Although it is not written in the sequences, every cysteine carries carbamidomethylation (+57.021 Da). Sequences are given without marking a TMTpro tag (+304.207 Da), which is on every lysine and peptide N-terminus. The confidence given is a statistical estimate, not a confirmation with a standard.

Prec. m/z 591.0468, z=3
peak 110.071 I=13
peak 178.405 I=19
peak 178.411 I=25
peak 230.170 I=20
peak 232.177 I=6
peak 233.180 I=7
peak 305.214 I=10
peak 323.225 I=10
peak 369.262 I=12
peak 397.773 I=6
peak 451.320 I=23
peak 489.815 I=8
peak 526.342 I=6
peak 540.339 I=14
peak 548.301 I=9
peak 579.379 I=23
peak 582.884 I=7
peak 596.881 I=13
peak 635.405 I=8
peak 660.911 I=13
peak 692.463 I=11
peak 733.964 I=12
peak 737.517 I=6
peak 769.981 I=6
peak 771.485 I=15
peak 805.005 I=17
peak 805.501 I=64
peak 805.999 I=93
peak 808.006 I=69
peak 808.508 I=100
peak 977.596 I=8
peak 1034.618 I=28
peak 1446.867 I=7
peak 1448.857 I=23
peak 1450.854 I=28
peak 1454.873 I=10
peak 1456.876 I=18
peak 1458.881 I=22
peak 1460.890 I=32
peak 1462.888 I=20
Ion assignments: whole tag = 305.214 | b1²⁺ = 369.262 | b2²⁺ = 397.773 | y1 = 451.320 | b4²⁺ = 489.815 | b5²⁺ = 540.339 | y2 = 579.379 | b6²⁺ = 596.881 | b7²⁺ = 660.911 | y3 = 692.463 | b1 = 737.517 | y6 = 977.596 | y7 = 1034.618
Call: KGPSTIQK
Confidence: 99%
Monoisotopic mass: 1770.1185 Da; Mass error: +0.0 ppm; Intensity explained: 21%; Backbone bonds with an ion: 6 of 7; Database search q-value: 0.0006; From protein: Transcription elongation factor SPT6 (SUPT6H, Q7KZ85); Residues: 351-358; Species: Homo sapiens; Measured neutral mass: 1770.119 Da

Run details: Biological source: Homo sapiens. HCT116 NP-40 lysates treated 30 min with 1 mM metabolite or water, heated 48-58 °C, soluble fraction pooled, SP3 trypsin/LysC digestion, TMTpro labelling, basic RP fractionation (12 fractions), nanoLC-MS/MS on Orbitrap Fusion Lumos, HCD MS2. Experimental condition: strain: HCT116; material: cell lysate; extract: soluble fraction after 48-58 °C heat gradient; multiplexed treatments: water control, O-acetyl-ADP-ribose, ADP-ribose, nicotinamide, NAD, AMP (1 mM each). Protease for the digest: trypsin. Acquired on Orbitrap Fusion Lumos with HCD.